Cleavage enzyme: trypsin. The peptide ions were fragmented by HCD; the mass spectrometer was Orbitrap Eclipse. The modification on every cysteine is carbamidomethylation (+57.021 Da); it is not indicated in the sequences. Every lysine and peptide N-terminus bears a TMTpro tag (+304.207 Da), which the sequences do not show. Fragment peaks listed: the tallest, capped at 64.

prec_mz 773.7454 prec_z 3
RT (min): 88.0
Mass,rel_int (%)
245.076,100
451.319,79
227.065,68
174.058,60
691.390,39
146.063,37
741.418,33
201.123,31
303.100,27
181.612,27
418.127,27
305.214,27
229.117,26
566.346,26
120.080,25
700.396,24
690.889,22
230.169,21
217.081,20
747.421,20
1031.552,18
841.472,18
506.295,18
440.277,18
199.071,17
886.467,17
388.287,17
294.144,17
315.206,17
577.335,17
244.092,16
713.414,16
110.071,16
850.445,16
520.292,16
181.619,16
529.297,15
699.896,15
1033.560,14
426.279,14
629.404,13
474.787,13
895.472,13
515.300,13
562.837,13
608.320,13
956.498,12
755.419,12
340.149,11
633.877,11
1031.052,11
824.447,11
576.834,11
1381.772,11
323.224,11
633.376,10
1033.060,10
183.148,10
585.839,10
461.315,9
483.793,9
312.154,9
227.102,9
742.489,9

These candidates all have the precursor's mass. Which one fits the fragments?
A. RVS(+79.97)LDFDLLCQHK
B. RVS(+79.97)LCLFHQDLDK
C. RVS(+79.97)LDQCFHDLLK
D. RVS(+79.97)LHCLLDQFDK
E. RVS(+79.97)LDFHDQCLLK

RVS(+79.97)LHCLLDQFDK, choice D.

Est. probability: 99%
Marked peaks: y1+ at 451.319 | y2+ at 566.346 | y3+ at 713.414 | y4+ at 841.472 | y5+ at 956.498 | b1+ at 461.315 | y4-NH3+ at 824.447 | b3-H3PO4+ at 629.404 | b3-H3PO4++ at 315.206 | b4-H3PO4+ at 742.489 | b5-H3PO4++ at 440.277 | b6-H3PO4++ at 520.292 | b7-H3PO4++ at 576.834 | b8-H3PO4++ at 633.376 | b9-H3PO4++ at 690.889 | imm H at 110.071 | imm F at 120.080 | intact tag at 305.214 | b8-H3PO4++ isotope at 633.877